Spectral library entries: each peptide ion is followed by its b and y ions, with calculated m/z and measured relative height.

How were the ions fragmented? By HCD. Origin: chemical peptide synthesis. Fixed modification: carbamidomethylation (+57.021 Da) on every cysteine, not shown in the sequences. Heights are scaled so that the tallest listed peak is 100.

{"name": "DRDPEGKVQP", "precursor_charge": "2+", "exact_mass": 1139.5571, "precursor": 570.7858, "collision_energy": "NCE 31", "ions": [[116.071, 23, "y(1)"], [244.129, 10, "y(2)"], [272.135, 8, "b(2)"], [343.198, 3, "y(3)"], [387.162, 33, "b(3)"], [399.691, 6, "b(7)^2+"], [435.222, 10, "y(8)^2+"], [449.225, 33, "b(8)^2+"], [471.293, 1, "y(4)"], [513.254, 100, "b(9)^2+"], [528.314, 3, "y(5)"], [613.258, 29, "b(5)"], [657.357, 2, "y(6)"], [670.279, 33, "b(6)"], [754.409, 7, "y(7)"], [798.374, 45, "b(7)"], [869.436, 15, "y(8)"], [897.442, 38, "b(8)"], [1025.501, 15, "b(9)"]]}

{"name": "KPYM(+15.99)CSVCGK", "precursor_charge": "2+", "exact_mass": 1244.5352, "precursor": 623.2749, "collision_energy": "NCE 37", "ions": [[147.113, 36, "y(1)"], [204.134, 80, "y(2)"], [226.155, 34, "b(2)"], [364.165, 100, "y(3)"], [463.233, 20, "y(4)"], [550.265, 24, "y(5)"], [559.227, 29, "y(9)^2+"], [696.284, 9, "b(5)"], [710.296, 47, "y(6)"], [783.316, 11, "b(6)"], [857.331, 28, "y(7)"], [882.385, 25, "b(7)"], [1020.395, 29, "y(8)"], [1117.448, 33, "y(9)"]]}

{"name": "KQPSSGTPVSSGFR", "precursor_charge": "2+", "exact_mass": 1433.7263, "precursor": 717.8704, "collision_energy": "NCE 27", "ions": [[175.119, 2, "y(1)"], [257.161, 14, "b(2)"], [553.273, 2, "y(5)"], [589.794, 19, "y(12)^2+"], [653.823, 4, "y(13)^2+"], [686.347, 3, "b(7)"], [749.394, 15, "y(7)"], [850.442, 2, "y(8)"], [907.463, 5, "y(9)"], [994.495, 5, "y(10)"], [1081.527, 5, "y(11)"], [1178.580, 100, "y(12)"], [1306.639, 2, "y(13)"]]}

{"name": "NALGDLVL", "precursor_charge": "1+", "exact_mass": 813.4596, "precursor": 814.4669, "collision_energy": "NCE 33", "ions": [[186.087, 57, "b(2)"], [231.170, 12, "y(2)"], [299.171, 100, "b(3)"], [471.220, 100, "b(5)"], [584.304, 56, "b(6)"], [683.372, 30, "b(7)"]]}

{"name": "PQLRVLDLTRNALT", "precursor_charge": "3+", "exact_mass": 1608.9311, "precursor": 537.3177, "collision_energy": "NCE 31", "ions": [[120.066, 55, "y(1)"], [226.119, 12, "b(2)"], [233.150, 9, "y(2)"], [248.156, 4, "b(4)^2+"], [297.690, 4, "b(5)^2+"], [354.232, 5, "b(6)^2+"], [411.745, 18, "b(7)^2+"], [468.287, 2, "b(8)^2+"], [495.304, 1, "b(4)"], [574.331, 3, "y(5)"], [594.372, 1, "b(5)"], [596.862, 3, "b(10)^2+"], [636.375, 3, "y(11)^2+"], [653.883, 14, "b(11)^2+"], [689.402, 100, "b(12)^2+"], [692.917, 34, "y(12)^2+"], [745.944, 61, "b(13)^2+"], [756.946, 44, "y(13)^2+"], [788.462, 8, "y(7)"], [822.483, 10, "b(7)"], [903.489, 6, "y(8)"]]}

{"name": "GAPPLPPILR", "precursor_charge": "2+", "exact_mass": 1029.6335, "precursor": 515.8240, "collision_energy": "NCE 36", "ions": [[129.066, 3, "b(2)"], [175.119, 8, "y(1)"], [226.119, 3, "b(3)"], [298.200, 63, "y(5)^2+"], [323.171, 1, "b(4)"], [403.268, 12, "y(7)^2+"], [436.255, 1, "b(5)"], [451.795, 70, "y(8)^2+"], [498.340, 13, "y(4)"], [595.393, 100, "y(5)"], [708.477, 19, "y(6)"], [805.529, 92, "y(7)"], [902.582, 5, "y(8)"]]}

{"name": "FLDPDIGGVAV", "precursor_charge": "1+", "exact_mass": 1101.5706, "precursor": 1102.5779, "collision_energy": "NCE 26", "ions": [[376.187, 12, "b(3)"], [515.319, 8, "y(6)"], [588.266, 16, "b(5)"], [701.350, 70, "b(6)"], [727.398, 66, "y(8)"], [758.372, 22, "b(7)"], [815.393, 32, "b(8)"], [842.425, 10, "y(9)"], [914.462, 100, "b(9)"], [985.499, 41, "b(10)"]]}